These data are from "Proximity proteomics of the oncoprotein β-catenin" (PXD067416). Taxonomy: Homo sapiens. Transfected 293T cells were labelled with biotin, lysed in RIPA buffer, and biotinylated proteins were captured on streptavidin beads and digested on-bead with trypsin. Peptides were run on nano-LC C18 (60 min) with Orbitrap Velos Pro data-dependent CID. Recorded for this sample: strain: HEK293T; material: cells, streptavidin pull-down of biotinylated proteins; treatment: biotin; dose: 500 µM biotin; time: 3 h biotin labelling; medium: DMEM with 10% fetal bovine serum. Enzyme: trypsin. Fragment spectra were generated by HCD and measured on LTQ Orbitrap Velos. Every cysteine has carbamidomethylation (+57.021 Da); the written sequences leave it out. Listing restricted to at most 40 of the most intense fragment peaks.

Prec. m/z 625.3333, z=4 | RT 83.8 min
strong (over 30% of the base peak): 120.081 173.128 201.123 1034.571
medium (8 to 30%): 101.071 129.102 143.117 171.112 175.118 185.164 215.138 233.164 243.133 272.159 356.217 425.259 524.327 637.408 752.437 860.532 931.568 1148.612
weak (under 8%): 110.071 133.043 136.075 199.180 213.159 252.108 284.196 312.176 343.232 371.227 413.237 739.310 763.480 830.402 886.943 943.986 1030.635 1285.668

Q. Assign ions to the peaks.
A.
m/z 175.118: y1 +R
m/z 312.176: y2 +H
m/z 425.259: y3 +I
m/z 524.327: y4 +V
m/z 637.408: y5 +L
m/z 752.437: y6 +D
m/z 1034.571: y9 +PGQ
m/z 1148.612: y10 +N
m/z 1285.668: y11 +H
m/z 830.402: y14^2 +CDV
m/z 886.943: y15^2 +I
m/z 201.123: b2 +SI
m/z 272.159: b3 +A
m/z 371.227: b4 +V
m/z 173.128: a2
m/z 343.232: a4
m/z 143.117: internal-AV-CO
m/z 171.112: internal-AV
m/z 185.164: internal-VL-CO
m/z 213.159: internal-VL
m/z 215.138: internal-LE-CO
m/z 243.133: internal-LE
m/z 252.108: internal-HN
m/z 284.196: internal-IAV
m/z 356.217: internal-LEL
m/z 413.237: internal-AVLE
m/z 101.071: Q immonium
m/z 110.071: H immonium
m/z 133.043: C(cam) immonium

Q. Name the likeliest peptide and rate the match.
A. SIAVLELICDVHNPGQDLVIHR
Confidence: 99%

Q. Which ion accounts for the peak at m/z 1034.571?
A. At m/z 1034.571: y9, corresponding to the last 9 residues (PGQDLVIHR), charge 1+.

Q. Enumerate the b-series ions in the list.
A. b2, b3 and b4.

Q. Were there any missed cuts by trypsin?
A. There are none.